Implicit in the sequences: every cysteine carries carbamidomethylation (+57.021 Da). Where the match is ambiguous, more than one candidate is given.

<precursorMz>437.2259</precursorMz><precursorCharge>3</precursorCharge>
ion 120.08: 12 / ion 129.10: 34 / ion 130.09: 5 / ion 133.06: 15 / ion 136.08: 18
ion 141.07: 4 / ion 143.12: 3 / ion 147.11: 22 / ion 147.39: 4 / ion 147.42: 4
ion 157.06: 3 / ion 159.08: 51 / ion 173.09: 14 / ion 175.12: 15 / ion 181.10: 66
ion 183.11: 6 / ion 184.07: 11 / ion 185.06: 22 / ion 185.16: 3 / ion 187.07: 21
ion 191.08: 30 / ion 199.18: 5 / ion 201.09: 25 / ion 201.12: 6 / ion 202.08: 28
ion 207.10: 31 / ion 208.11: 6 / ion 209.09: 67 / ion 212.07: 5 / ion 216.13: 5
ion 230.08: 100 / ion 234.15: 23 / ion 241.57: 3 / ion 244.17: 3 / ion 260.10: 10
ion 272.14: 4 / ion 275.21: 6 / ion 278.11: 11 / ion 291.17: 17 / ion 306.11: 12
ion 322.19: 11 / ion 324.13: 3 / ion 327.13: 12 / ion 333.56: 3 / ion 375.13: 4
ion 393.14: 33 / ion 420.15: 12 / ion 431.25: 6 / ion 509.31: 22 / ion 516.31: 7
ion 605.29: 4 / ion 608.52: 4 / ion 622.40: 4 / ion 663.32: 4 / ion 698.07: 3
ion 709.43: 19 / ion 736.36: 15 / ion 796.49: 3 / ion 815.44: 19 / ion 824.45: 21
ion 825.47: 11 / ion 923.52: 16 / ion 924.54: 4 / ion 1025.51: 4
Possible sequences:
1. DAAEVDSLSFKK (99%)
Explained intensity: 24%; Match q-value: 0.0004
Peak identities: {"120.08": "F immonium", "129.10": "y1-H2O", "130.09": "y1-NH3", "147.11": "y1", "159.08": "a2", "187.07": "b2", "275.21": "y2", "509.31": "y4", "622.40": "y5", "709.43": "y6", "824.45": "y7", "923.52": "y8"}

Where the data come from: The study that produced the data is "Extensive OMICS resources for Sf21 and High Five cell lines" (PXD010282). Organisms in this study: Spodoptera frugiperda and Trichoplusia ni. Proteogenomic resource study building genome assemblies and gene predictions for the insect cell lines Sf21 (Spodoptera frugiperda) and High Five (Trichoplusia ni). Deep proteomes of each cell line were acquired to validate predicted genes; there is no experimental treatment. Digestion enzyme: trypsin. Fragment peaks have been charge-reduced to 1+ wherever their charge could be determined.